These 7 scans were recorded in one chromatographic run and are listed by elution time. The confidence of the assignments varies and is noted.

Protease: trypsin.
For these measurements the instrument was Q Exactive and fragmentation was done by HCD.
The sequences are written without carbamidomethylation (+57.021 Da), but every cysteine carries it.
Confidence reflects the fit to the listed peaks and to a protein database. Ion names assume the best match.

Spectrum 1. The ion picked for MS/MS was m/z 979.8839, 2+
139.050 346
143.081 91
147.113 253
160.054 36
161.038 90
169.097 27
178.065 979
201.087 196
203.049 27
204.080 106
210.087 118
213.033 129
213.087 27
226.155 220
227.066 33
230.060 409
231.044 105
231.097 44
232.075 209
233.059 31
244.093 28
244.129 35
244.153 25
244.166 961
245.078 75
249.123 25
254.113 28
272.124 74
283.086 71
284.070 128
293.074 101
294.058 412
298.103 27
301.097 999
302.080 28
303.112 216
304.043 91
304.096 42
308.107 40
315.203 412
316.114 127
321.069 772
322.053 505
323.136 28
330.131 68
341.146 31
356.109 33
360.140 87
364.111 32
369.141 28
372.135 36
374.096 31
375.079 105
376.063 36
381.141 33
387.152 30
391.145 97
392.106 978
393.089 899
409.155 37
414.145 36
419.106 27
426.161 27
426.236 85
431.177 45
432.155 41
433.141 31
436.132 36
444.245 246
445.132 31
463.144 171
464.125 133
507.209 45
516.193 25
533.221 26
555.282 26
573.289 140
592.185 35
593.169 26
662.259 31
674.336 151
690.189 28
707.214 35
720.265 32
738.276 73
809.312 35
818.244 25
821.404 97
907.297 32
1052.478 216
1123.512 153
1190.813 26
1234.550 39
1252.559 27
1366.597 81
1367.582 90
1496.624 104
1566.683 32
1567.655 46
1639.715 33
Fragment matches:
147.113 y1
226.155 y2-H2O
244.166 y2
254.113 internal AAE-H2O
272.124 internal AAE
293.074 a2
298.103 internal AED-H2O
303.112 internal CAA
315.203 y3
316.114 internal AED
321.069 b2
330.131 internal EEA
360.140 internal TEE
364.111 a3
374.096 b3-H2O
387.152 internal AAED
391.145 internal CFT-H2O
392.106 b3
409.155 internal CFT
426.236 y4-H2O
431.177 internal TEEA
432.155 internal CAAE
444.245 y4
445.132 b4-H2O
463.144 b4
507.209 internal FTEE
555.282 y5-H2O
573.289 y5
592.185 b5
674.336 y6
707.214 b6
818.244 b7-H2O
821.404 y7
907.297 b8
1052.478 y9
1123.512 y10
1234.550 y11-H2O
1252.559 y11
1367.582 y12
1496.624 y13
1567.655 y14
Ranked matches:
* CCAAEDQ[Deamidated]AACFTEEAPK, probability 99%
Modified residues: deamidation on Q7
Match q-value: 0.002
Observed mass: 1957.753 Da
Residues whose order the peaks leave open: A9-C10

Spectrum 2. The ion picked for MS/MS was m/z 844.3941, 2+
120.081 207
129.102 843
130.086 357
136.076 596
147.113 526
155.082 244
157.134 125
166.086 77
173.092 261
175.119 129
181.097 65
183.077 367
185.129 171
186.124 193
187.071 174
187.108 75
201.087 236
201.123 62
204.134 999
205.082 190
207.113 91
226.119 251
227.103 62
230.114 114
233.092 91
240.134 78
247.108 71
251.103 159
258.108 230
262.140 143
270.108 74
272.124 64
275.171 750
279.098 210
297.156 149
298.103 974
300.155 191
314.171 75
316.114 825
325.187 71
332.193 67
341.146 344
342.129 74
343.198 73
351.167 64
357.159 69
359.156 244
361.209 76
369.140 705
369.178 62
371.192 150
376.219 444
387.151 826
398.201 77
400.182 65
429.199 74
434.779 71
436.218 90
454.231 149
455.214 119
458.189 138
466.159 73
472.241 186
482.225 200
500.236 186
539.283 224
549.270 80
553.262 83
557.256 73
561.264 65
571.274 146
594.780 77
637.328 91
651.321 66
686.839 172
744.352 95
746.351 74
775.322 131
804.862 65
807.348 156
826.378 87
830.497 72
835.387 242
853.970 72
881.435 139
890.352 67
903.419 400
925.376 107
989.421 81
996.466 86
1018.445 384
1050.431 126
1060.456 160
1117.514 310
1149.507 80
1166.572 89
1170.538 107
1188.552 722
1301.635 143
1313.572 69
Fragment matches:
129.102 y1-H2O
130.086 y1-NH3
136.076 Y immonium
147.113 y1
157.134 internal AI-CO
173.092 a2
183.077 b2-H2O
185.129 internal AI
186.124 y2-H2O
187.071 internal AD
187.108 y2-NH3
201.087 b2
204.134 y2
230.114 internal TAG
258.108 internal ADA
275.171 y3
298.103 b3-H2O
300.155 internal DAI
316.114 b3
359.156 a4
369.140 b4-H2O
371.192 internal ADAI
376.219 y4
387.151 b4
472.241 a5
482.225 b5-H2O
500.236 b5
539.283 y5
553.262 b6-H2O
571.274 b6
594.780 y12++
651.321 y13++
686.839 y14++
744.352 y15++
807.348 b8
835.387 precursor-H2O++
881.435 y9
1018.445 y10
1050.431 b11
1117.514 y11
1149.507 b12
1170.538 y12-H2O
1188.552 y12
1301.635 y13
Ranked matches:
* EADAIAVDGGEVYTAGK + a sodium ion in place of a proton (+21.982 Da) (site open), probability 90%
Observed mass: 1686.774 Da

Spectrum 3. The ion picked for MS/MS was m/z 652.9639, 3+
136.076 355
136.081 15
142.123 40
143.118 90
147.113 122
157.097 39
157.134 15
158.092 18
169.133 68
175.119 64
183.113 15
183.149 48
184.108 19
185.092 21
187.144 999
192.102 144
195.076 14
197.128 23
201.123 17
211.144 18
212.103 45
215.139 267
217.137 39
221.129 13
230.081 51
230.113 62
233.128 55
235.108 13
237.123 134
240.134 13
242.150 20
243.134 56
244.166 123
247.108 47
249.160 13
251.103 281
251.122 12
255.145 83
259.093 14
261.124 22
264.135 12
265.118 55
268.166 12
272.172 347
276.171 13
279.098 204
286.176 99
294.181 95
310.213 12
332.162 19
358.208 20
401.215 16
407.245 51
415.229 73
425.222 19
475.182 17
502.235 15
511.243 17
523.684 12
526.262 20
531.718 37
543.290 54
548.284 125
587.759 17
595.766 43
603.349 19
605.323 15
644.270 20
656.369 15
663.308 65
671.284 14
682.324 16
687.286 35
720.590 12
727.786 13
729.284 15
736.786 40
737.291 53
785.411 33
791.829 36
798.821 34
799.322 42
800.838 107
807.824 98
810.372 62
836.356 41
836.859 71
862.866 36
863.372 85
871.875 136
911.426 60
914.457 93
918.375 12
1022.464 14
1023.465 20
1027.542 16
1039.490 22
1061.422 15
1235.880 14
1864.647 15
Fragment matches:
136.076 Y immonium
147.113 y1
187.144 a2
197.128 b2-H2O
215.139 b2
240.134 internal AAP
268.166 b3-H2O
276.171 y2-H2O
286.176 b3
294.181 y2
332.162 internal APY
425.222 y3
682.324 y5
791.829 y12-H2O++
800.838 y12++
836.356 y13++
836.859 y13++ 13C
862.866 y14-H2O++
871.875 y14++
Ranked matches:
* TLAAPYAEEYKEQMFK plus a calcium ion in place of two protons (+37.947 Da), site not determined, probability 40%
* something unlisted, probability 60%
Observed mass: 1955.870 Da

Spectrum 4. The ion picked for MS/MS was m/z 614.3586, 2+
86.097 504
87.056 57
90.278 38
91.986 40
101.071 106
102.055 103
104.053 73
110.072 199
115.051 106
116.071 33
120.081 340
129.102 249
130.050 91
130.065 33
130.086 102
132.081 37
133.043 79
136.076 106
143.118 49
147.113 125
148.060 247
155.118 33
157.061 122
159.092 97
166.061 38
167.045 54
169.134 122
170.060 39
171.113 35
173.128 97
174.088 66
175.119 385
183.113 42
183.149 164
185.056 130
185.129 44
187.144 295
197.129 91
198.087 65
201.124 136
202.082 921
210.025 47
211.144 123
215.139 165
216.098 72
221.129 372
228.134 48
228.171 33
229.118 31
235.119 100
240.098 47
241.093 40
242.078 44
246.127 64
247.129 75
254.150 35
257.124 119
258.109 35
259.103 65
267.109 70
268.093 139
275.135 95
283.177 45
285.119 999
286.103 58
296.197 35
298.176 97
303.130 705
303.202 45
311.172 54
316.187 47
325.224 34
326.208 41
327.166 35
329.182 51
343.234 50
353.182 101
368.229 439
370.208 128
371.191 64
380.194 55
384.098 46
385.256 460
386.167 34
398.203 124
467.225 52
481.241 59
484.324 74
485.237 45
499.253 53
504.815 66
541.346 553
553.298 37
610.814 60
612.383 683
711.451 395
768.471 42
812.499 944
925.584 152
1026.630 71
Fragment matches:
86.097 L/I immonium
87.056 N immonium
143.118 internal VA-CO
169.134 internal VP-CO
171.113 internal VA
173.128 internal TV-CO
174.088 a2
175.119 y1
183.113 internal TV-H2O
183.149 internal PI-CO
185.056 b2-NH3
187.144 internal TI-CO
197.129 internal VP
198.087 internal NT-H2O
201.124 internal TV
202.082 b2
211.144 internal PI
215.139 internal TI
216.098 internal NT
228.134 internal VAG
254.150 internal GVP
275.135 a3
285.119 b3-H2O
286.103 b3-NH3
298.176 internal TIT-H2O
303.130 b3
311.172 internal NTI-H2O
316.187 internal TIT
329.182 internal NTI
368.229 y3-NH3
385.256 y3
398.203 b4-H2O
484.324 y4
499.253 b5-H2O
504.815 y10-H2O++
541.346 y5
612.383 y6
711.451 y7
812.499 y8
925.584 y9
1026.630 y10
Ranked matches:
* SNTITVAGVPIR, probability 99%
Modified residues: none
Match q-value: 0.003
Observed mass: 1226.703 Da
Residues whose order the peaks leave open: S1-N2, P10-I11

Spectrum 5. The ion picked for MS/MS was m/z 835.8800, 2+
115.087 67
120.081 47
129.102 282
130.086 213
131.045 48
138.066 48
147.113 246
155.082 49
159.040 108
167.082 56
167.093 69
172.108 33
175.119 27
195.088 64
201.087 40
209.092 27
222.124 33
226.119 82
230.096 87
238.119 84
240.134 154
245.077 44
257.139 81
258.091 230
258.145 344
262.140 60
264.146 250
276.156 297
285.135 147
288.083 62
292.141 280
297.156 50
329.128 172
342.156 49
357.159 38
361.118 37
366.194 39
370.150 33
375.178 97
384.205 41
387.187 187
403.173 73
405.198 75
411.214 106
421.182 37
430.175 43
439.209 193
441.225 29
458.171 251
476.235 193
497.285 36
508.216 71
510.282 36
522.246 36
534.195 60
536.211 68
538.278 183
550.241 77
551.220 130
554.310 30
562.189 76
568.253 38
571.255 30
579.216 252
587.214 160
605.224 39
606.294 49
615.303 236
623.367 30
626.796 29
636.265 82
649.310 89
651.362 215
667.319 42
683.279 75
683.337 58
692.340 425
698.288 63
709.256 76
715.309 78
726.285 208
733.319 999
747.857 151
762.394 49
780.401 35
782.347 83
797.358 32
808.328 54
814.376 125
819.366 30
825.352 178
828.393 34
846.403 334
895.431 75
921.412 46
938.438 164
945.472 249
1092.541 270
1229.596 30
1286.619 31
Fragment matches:
120.081 F immonium
129.102 y1-H2O
130.086 y1-NH3
131.045 a1
147.113 y1
155.082 internal PG
159.040 b1
167.093 internal GH-CO
195.088 internal GH
201.087 internal AE
230.096 internal PC-CO
257.139 internal HF-CO
258.091 internal PC
258.145 y2-H2O
276.156 y2
285.135 internal HF
288.083 b2
292.141 internal PGH
329.128 internal PCA
342.156 internal GHF
361.118 internal CAE
384.205 internal HFV
387.187 y3-H2O
405.198 y3
421.182 internal EPGH
439.209 internal PGHF
441.225 internal GHFV
458.171 internal PCAE
476.235 y4
497.285 internal HFVL
538.278 internal PGHFV
551.220 a5
579.216 b5
587.214 internal PCAEE
606.294 y10-H2O++
615.303 y10++
636.265 y5
651.362 internal PGHFVL
683.337 y12-H2O++
692.340 y12++
698.288 a6
715.309 y6-H2O
726.285 b6
733.319 y6
747.857 y13-H2O++
797.358 a7
825.352 b7
828.393 y7-H2O
846.403 y7
938.438 b8
945.472 y8
1092.541 y9
1229.596 y10
1286.619 y11
Ranked matches:
* [Carbamyl]-DEPGHFVLPCAEEK, probability 90%
Modified residues: carbamylation on the N-terminus
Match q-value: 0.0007
Observed mass: 1669.745 Da
Residues whose order the peaks leave open: none

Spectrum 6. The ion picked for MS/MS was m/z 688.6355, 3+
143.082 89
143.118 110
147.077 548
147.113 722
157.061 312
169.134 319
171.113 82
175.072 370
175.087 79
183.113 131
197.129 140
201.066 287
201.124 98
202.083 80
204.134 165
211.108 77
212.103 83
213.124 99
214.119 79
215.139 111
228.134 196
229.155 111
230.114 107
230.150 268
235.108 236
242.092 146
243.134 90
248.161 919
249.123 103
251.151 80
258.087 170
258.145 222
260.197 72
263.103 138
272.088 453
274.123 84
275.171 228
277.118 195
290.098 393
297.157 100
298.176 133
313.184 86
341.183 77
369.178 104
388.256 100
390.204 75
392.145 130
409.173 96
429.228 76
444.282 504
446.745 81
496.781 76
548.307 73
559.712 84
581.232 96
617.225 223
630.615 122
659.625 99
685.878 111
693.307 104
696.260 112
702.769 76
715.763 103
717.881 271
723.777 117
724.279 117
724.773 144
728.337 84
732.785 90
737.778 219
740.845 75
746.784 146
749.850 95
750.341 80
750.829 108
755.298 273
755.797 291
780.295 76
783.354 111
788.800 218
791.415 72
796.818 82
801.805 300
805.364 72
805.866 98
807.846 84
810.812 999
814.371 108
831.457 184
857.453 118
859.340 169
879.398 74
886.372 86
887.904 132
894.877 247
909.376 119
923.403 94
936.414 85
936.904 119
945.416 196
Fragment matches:
147.077 a2
147.113 y1
157.061 b2-H2O
175.072 b2
230.150 y2-H2O
248.161 y2
272.088 b3-H2O
290.098 b3
298.176 internal PVT
390.204 internal FEL
392.145 internal DFE
444.282 y4
630.615 y16+++
659.625 y17+++
693.307 y12++
740.845 y13-H2O++
749.850 y13++
805.364 y14-H2O++
805.866 y14-H2O++ 13C
814.371 y14++
831.457 y8
879.398 y15-NH3++
887.904 y15++
936.414 y16-H2O++
936.904 y16-NH3++
945.416 y16++
Ranked matches:
* SSDFELLCQDGTTQPVTK + a calcium ion in place of two protons (+37.947 Da) (site open), probability 90%
Observed mass: 2062.885 Da

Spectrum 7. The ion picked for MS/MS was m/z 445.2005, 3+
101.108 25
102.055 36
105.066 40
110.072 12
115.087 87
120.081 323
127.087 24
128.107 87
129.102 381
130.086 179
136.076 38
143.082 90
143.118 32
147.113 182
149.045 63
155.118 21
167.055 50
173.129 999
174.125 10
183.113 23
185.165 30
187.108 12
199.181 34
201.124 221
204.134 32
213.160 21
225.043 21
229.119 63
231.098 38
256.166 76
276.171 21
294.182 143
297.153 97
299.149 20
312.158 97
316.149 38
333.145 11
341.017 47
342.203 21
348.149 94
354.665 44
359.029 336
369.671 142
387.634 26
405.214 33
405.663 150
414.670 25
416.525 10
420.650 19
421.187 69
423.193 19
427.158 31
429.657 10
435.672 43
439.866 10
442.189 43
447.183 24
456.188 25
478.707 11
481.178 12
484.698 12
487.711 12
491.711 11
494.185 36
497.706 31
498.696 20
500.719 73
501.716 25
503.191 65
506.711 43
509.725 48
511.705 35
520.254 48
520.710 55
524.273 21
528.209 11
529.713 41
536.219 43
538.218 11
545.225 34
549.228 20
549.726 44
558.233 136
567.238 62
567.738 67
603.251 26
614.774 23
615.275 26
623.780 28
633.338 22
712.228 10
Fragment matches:
101.108 K immonium
102.055 E immonium
120.081 F immonium
129.102 y1-H2O
130.086 y1-NH3
147.113 y1
173.129 a2
183.113 b2-H2O
201.124 b2
229.119 internal ID
231.098 internal TE
276.171 y2-H2O
294.182 y2
316.149 b3
342.203 internal IDL
387.634 y6-H2O++
405.214 y3-H2O
500.719 y8-H2O++
509.725 y8++
524.273 y4
558.233 y9-H2O++
567.238 y9++
567.738 y9++ 13C
614.774 y10-H2O++
615.275 y10-H2O++ 13C
623.780 y10++
Ranked matches:
* SIDLLDDTEFK, carrying a calcium ion in place of two protons (+37.947 Da) at an undetermined site, probability 90%
Observed mass: 1332.580 Da